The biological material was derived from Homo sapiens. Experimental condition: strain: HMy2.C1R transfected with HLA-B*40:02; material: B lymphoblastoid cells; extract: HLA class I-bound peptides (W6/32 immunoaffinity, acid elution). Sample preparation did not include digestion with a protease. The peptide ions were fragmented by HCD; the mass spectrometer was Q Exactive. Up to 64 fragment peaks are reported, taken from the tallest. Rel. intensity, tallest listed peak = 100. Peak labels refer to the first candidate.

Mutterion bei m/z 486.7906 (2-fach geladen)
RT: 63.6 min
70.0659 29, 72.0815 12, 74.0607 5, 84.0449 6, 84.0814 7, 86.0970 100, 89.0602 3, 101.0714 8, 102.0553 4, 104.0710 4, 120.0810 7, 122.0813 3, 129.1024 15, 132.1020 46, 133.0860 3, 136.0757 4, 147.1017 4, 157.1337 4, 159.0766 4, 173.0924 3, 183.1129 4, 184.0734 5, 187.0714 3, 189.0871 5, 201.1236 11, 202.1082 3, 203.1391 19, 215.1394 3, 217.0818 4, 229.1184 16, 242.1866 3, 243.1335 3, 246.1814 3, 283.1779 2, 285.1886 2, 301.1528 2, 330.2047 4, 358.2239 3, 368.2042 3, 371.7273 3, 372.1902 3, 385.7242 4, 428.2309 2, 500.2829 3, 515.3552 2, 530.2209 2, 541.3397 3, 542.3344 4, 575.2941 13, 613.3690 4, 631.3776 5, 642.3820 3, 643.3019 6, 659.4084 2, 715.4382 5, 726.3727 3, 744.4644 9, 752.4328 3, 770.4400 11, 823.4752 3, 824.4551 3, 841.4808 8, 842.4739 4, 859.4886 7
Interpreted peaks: y1 132.1020 | y2 203.1391 | y6 631.3776 | y7 744.4644 | y8 859.4886 | b2 229.1184 | b5 541.3397 | b6 642.3820 | b7 770.4400 | b7^2 385.7242 | b8 841.4808 | y6-18 613.3690 | b7-18 752.4328 | b8-18 823.4752 | b8-17 824.4551 | a2 201.1236 | int. AT 173.0924 | int. LK 242.1866 | int. ATQ 301.1528 | int. ATQA 372.1902 | immonium T 74.0607 | immonium Q-17 84.0449 | immonium K-17 84.0814 | immonium L/I 86.0970 | immonium Q 101.0714
Possible identities:
1. LDLKATQAL (prob. 0.99)
Modified residues: none; Chemical formula: C43H77N11O14; Share of listed intensity explained: 60%; Backbone bonds with an ion: 7 of 8; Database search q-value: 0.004; Protein's organism: Homo sapiens; Precursor neutral mass: 971.567 Da; Residues the ladder does not order: K4-A5